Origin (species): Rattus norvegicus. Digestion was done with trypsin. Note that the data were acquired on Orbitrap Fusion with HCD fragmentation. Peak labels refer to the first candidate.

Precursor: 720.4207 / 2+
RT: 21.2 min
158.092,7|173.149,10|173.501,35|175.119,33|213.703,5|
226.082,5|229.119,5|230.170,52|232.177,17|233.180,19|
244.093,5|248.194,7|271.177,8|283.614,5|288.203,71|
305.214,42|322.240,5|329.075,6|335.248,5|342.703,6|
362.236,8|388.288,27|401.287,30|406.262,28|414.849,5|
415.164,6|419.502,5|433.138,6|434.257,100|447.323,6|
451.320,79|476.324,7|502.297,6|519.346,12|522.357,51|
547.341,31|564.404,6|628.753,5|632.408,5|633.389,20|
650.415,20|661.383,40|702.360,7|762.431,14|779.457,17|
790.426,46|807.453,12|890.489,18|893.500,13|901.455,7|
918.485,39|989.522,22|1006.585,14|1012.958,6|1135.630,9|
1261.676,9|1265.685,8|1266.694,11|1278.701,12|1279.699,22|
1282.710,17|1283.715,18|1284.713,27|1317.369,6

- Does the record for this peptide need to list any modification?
  Yes (a TMTpro tag on the N-terminus and a TMTpro tag on K7).

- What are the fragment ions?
  451.320 [y1], 522.357 [y2], 650.415 [y3], 779.457 [y4], 893.500 [y5], 1006.585 [y6], 434.257 [b1], 547.341 [b2], 661.383 [b3], 790.426 [b4], 918.485 [b5], 989.522 [b6], 632.408 [y3-H2O], 762.431 [y4-NH3], 901.455 [b5-NH3], 406.262 [a1], 519.346 [a2], 633.389 [a3], 890.489 [a5], 226.082 [internal NE-H2O], 244.093 [internal NE], 305.214 [whole tag]

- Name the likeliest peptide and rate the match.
  1. [+304.2071]-ELNEQAK[+304.2071] (99%)